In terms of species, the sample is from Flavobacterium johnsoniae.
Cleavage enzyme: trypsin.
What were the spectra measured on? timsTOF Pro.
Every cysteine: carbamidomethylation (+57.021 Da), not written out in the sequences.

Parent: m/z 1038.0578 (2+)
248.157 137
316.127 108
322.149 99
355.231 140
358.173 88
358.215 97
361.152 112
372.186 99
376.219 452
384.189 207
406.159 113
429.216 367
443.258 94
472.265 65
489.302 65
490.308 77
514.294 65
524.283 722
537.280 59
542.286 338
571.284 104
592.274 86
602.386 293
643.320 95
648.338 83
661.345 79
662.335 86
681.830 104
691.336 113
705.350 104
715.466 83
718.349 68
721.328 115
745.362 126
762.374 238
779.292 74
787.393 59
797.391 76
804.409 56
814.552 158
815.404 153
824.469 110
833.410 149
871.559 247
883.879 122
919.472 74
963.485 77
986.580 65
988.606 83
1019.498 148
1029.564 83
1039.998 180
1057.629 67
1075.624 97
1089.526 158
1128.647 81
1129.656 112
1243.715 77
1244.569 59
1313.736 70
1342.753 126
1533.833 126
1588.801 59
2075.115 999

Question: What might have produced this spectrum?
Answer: GGTAAALYGANAAN[+0.9840]GVILIQTK
Reliability: almost certain
Competing matches: none in contention

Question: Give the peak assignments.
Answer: 248.157 y(2) | 376.219 y(3) | 489.302 y(4) | 602.386 y(5) | 715.466 y(6) | 814.552 y(7) | 871.559 y(8) | 986.580 y(9) | 1057.629 y(10) | 1128.647 y(11) | 1313.736 y(13) | 1533.833 y(15) | 358.173 b(5) | 429.216 b(6) | 542.286 b(7) | 705.350 b(8) | 762.374 b(9) | 833.410 b(10) | 1089.526 b(13) | 358.215 y(3)-H2O | 524.283 b(7)-H2O | 815.404 b(10)-H2O | 1244.569 b(15)-NH3 | 514.294 a(7) | 1029.564 p-NH3++ | 2075.115 p | 355.231 internal LIQ | 1129.656 y(11) iso1

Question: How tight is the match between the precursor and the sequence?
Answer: Using the theoretical m/z of 1038.0602, one obtains an error of -2.3 ppm.

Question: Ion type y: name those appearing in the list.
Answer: y2, y3, y4, y5, y6, y7, y8, y9, y10, y11, y13 and y15.

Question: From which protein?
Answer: SusC/RagA family protein (BKM63_04520, A0A1J7CPN3), residues 246 to 267 (not unique: other genes encoding it, 1).